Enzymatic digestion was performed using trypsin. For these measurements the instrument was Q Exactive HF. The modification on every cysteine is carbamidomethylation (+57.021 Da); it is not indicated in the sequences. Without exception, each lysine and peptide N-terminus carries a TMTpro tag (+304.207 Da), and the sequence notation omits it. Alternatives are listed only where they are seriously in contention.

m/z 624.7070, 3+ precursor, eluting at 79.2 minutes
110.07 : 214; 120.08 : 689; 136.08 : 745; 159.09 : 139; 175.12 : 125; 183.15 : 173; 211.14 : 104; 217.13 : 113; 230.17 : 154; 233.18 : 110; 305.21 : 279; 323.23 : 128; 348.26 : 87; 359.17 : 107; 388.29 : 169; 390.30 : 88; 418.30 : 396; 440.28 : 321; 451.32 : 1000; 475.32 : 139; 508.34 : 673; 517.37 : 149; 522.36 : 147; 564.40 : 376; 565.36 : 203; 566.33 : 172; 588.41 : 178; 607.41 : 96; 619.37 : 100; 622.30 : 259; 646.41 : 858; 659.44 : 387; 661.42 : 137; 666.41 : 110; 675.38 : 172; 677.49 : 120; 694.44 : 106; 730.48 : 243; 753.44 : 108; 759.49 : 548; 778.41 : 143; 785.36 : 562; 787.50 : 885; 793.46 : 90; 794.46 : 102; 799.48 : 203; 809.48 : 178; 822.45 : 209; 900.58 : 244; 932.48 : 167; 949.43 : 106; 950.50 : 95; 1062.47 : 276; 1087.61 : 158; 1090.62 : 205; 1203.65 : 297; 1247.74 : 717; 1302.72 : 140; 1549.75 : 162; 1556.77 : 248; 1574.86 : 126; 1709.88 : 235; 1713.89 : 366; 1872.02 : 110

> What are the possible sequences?
#1 AVLAAGLYDSVGK - 99%

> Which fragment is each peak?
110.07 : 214 ?; 120.08 : 689 ?; 136.08 : 745 imm Y; 159.09 : 139 ?; 175.12 : 125 ?; 183.15 : 173 ?; 211.14 : 104 ?; 217.13 : 113 ?; 230.17 : 154 ?; 233.18 : 110 ?; 305.21 : 279 cleaved tag; 323.23 : 128 ?; 348.26 : 87 a1; 359.17 : 107 ?; 388.29 : 169 ?; 390.30 : 88 ?; 418.30 : 396 ?; 440.28 : 321 ?; 451.32 : 1000 y1; 475.32 : 139 b2; 508.34 : 673 y2; 517.37 : 149 ?; 522.36 : 147 ?; 564.40 : 376 ?; 565.36 : 203 ?; 566.33 : 172 ?; 588.41 : 178 b3; 607.41 : 96 y3; 619.37 : 100 ?; 622.30 : 259 ?; 646.41 : 858 ?; 659.44 : 387 b4; 661.42 : 137 ?; 666.41 : 110 ?; 675.38 : 172 ?; 677.49 : 120 ?; 694.44 : 106 y4; 730.48 : 243 b5; 753.44 : 108 ?; 759.49 : 548 ?; 778.41 : 143 ?; 785.36 : 562 ?; 787.50 : 885 b6; 793.46 : 90 ?; 794.46 : 102 ?; 799.48 : 203 ?; 809.48 : 178 y5; 822.45 : 209 ?; 900.58 : 244 b7; 932.48 : 167 ?; 949.43 : 106 ?; 950.50 : 95 ?; 1062.47 : 276 ?; 1087.61 : 158 ?; 1090.62 : 205 ?; 1203.65 : 297 ?; 1247.74 : 717 ?; 1302.72 : 140 ?; 1549.75 : 162 ?; 1556.77 : 248 ?; 1574.86 : 126 ?; 1709.88 : 235 ?; 1713.89 : 366 ?; 1872.02 : 110 ?

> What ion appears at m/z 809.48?
The peak at m/z 809.48 comes from y5, that is, the last 5 residues (DSVGK), charge 1+.

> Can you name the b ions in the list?
b2, b3, b4, b5, b6 and b7.

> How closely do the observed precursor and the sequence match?
Theoretical m/z = 624.7077, thus error = -1.2 ppm.

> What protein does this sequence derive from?
ATP-dependent RNA helicase DHX29 (Dhx29, D3ZHW0), residues 1215 to 1227.